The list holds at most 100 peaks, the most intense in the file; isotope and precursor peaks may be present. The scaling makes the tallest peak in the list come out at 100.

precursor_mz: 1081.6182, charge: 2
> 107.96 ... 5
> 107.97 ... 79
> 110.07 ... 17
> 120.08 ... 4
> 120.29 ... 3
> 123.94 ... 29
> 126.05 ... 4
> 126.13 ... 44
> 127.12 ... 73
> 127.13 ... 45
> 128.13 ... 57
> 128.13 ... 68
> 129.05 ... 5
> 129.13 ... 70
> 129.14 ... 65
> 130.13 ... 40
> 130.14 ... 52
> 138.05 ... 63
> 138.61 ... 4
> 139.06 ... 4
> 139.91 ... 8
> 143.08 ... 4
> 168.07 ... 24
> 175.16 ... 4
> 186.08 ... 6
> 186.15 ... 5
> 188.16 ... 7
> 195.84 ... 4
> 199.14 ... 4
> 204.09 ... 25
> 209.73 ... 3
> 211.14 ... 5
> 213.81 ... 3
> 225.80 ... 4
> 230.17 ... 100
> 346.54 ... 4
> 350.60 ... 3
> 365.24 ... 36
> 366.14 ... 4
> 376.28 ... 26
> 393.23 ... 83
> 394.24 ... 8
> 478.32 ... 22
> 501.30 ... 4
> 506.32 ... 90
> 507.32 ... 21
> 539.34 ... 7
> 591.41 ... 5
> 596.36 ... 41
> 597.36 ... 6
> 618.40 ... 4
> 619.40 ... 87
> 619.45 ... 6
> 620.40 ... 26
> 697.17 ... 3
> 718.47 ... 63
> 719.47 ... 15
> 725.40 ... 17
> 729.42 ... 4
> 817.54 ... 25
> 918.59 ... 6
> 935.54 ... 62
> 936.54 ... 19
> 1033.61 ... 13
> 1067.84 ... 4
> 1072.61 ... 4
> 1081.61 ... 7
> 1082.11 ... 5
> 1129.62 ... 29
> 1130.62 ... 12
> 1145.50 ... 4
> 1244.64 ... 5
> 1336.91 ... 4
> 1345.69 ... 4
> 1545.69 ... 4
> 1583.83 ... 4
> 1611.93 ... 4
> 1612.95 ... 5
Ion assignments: 376.28 -> y1 +K[TMT6plex]; 539.34 -> y2 +Y; 596.36 -> y3 +G; 725.40 -> y4 +E; 935.54 -> y6 +PL; 1072.61 -> y7 +H; 1129.62 -> y8 +G; 1244.64 -> y9 +D; 1345.69 -> y10 +T; 393.23 -> b1 +[TMT6plex]-Y; 506.32 -> b2 +L; 619.40 -> b3 +I; 718.47 -> b4 +V; 817.54 -> b5 +V; 918.59 -> b6 +T; 1033.61 -> b7 +D; 365.24 -> a1; 478.32 -> a2; 591.41 -> a3; 1081.61 -> p(2+); 199.14 -> int(VV); 211.14 -> int(PL); 110.07 -> immonium H; 230.17 -> intact tag; 126.13 -> reporter ion; 127.12 -> reporter ion; 127.13 -> reporter ion; 128.13 -> reporter ion; 128.13 -> reporter ion; 129.13 -> reporter ion; 129.14 -> reporter ion; 130.13 -> reporter ion; 130.14 -> reporter ion; 394.24 -> b1 iso1; 507.32 -> b2 iso1; 597.36 -> y3 iso1; 620.40 -> b3 iso1; 719.47 -> b4 iso1; 936.54 -> y6 iso1; 1082.11 -> p(2+) iso1; 1130.62 -> y8 iso1
ID: [TMT6plex]-YLIVVTDGHPLEGYK[TMT6plex]
Probability correct: 0.99
Other possibilities: none
Theoretical neutral mass: 2161.2189 Da | Precursor error: +1.4 ppm | Explained intensity: 79% | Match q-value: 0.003 | Protein match: Collagen alpha-1(VI) chain (COL6A1, P12109) | Organism: Homo sapiens | Neutral mass: 2161.222 Da

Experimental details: Sample from Homo sapiens. Sample details: run type: fraction series; material: corneal stroma tissue (surgical lenticule); clinical group: myopia; tmt channels: low myopia (3 pools) and high myopia (3 pools); fraction: fraction 11. Digestion enzyme: trypsin. Instrument and fragmentation method: Q Exactive, HCD.